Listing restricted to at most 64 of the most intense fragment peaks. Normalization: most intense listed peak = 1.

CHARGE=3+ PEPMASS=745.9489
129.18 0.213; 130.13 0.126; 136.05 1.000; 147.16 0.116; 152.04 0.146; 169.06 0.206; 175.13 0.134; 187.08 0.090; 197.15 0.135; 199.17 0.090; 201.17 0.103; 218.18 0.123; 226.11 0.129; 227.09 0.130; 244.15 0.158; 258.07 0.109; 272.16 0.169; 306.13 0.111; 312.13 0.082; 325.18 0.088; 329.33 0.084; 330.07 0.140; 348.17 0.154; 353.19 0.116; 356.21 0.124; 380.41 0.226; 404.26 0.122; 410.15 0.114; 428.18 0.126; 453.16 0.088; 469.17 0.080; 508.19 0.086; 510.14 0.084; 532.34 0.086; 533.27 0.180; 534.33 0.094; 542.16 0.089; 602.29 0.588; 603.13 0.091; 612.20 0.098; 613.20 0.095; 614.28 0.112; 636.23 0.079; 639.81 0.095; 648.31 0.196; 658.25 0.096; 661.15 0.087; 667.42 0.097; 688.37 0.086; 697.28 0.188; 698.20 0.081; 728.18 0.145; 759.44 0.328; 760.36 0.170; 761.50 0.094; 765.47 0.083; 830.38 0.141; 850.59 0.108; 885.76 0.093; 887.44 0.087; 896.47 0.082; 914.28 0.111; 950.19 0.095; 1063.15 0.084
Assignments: {"129.18": "b2+ or y1-H2O+", "147.16": "y1+", "201.17": "y2-NH3+", "218.18": "y2+", "258.07": "b3+", "380.41": "y7++", "404.26": "y4+", "469.17": "b6-H3PO4+", "533.27": "y5+", "639.81": "b13++", "759.44": "y7+", "760.36": "y7+ iso1", "830.38": "y8+", "896.47": "b20-H3PO4++"}
Candidate: AGEAS(+79.97)AES(+79.97)TGAADGAAPEEGEAK [50%] or AGEASAES(+79.97)T(+79.97)GAADGAAPEEGEAK [30%] or AGEAS(+79.97)AEST(+79.97)GAADGAAPEEGEAK [15%]
Positional isomers that this scan does not fully resolve.
Neutral mass: 2234.825 Da

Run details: The biological source of the sample is Mus musculus. Instrument: Orbitrap Fusion Lumos. Fragment tolerance: 0.5 m/z.